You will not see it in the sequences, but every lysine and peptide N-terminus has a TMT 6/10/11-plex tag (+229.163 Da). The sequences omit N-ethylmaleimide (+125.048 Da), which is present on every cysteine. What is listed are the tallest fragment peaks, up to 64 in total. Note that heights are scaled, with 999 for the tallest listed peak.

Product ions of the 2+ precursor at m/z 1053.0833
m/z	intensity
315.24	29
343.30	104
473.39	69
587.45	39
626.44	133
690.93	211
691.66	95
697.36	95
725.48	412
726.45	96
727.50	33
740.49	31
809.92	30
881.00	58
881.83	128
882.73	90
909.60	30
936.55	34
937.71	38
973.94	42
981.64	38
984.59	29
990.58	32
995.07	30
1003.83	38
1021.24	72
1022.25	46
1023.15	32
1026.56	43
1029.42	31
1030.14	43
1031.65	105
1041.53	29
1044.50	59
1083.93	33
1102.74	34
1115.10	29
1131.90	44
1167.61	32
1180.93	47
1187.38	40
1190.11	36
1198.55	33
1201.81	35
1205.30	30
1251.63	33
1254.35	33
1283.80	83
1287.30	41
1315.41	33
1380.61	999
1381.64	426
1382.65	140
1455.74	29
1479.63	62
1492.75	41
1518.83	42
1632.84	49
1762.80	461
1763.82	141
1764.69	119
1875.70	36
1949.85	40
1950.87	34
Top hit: IPWVPPECIENPK (0.99)
Modified residues: only the fixed ones; Chemical formula: C93[13C]8H155N19[15N]2O25S; Monoisotopic mass: 2104.1433 Da; Precursor error: +4.2 ppm; Bonds covered: 6 of 12; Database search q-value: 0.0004; Protein match: Tyrosine-protein kinase JAK2 (Jak2, Q62120); Residues: 716-728
Fragment assignments: 315.24 [a_1], 343.30 [b_1], 473.39 [y_2], 587.45 [y_3], 626.44 [b_3], 690.93 [y_9^2], 697.36 [a_4], 725.48 [b_4], 726.45 [b_4 M+1], 740.49 [y_10^2], 881.83 [y_12^2], 1283.80 [y_8], 1380.61 [y_9], 1381.64 [y_9 M+1], 1518.83 [b_10], 1632.84 [b_11], 1762.80 [y_12], 1763.82 [y_12 M+1]

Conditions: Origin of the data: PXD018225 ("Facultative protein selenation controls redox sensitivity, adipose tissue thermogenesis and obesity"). Organism(s): Mus musculus. Digestion of the proteins employed trypsin. These are CID spectra acquired on LTQ Orbitrap Velos. Low-resolution MS/MS; allow 0.5 m/z on fragment masses.